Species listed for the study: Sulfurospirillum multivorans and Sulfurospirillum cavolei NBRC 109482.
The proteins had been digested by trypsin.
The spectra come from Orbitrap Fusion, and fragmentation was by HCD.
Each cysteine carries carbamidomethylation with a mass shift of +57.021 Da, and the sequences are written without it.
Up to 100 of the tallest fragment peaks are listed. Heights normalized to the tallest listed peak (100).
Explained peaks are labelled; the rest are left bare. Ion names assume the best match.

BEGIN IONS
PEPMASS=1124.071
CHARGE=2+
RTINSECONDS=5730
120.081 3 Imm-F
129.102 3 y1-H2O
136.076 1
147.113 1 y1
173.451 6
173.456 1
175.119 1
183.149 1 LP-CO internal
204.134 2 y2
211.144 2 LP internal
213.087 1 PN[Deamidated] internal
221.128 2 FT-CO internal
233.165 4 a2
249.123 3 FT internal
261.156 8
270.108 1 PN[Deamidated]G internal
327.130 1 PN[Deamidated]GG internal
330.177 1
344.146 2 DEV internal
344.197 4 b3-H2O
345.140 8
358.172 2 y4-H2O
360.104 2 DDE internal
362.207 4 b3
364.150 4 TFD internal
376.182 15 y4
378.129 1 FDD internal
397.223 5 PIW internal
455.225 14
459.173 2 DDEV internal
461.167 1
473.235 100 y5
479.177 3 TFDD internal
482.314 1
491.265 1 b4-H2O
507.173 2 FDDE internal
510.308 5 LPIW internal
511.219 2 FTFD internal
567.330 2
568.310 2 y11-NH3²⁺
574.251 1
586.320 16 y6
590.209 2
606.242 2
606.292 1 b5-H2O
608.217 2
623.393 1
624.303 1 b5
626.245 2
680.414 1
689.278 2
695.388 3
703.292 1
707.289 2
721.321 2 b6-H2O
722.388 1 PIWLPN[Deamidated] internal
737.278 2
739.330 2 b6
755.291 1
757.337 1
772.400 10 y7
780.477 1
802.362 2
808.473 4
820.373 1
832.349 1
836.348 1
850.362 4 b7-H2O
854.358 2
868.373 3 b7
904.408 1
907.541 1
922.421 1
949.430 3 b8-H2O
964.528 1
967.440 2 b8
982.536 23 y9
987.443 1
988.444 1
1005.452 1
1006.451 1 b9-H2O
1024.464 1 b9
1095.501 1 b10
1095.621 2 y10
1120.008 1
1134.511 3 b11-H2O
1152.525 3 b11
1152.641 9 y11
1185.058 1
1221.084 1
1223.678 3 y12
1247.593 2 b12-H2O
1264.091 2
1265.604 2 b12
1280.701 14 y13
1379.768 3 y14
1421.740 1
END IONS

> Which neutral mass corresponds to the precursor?
M = (m/z − 1.00728) × 2 = 2246.127 Da.

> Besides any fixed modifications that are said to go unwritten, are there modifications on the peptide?
Yes, as follows: deamidation on N18.

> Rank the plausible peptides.
LFTFDDEVGAGLPIWLPN[Deamidated]GGK (prob. 98%)

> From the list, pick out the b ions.
b3, b5, b6, b7, b8, b9, b10, b11 and b12.

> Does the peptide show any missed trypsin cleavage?
No missed cleavages.